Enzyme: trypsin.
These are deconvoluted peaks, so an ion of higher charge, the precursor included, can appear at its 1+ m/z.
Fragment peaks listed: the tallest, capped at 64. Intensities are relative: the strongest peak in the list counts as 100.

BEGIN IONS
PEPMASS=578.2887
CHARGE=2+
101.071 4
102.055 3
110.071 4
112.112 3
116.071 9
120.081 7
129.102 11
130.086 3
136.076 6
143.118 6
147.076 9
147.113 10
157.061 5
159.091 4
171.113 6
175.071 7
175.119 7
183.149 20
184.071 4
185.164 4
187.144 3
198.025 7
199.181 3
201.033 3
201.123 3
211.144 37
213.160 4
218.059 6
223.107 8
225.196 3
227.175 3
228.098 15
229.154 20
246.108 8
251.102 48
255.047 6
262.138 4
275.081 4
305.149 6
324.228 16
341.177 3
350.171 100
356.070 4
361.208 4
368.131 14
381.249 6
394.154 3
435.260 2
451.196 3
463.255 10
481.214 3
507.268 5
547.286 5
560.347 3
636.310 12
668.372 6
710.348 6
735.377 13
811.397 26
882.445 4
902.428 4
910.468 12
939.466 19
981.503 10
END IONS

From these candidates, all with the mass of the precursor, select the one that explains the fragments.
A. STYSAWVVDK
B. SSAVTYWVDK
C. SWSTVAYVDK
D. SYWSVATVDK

B, peptide SSAVTYWVDK. Compare the matched b and y ions: 3 for A, 10 for B, 4 for C and 4 for D.

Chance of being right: 0.99
Ions assigned:
y1-H2O	129.102
y1-NH3	130.086
immonium Y	136.076
a2	147.076
y1	147.113
b2-H2O	157.061
immonium W	159.091
b2	175.071
b3-H2O	228.098
b3	246.108
y2	262.138
y3	361.208
internal TYW	451.196
y4	547.286
y5	710.348
y6	811.397
y7	910.468
y8	981.503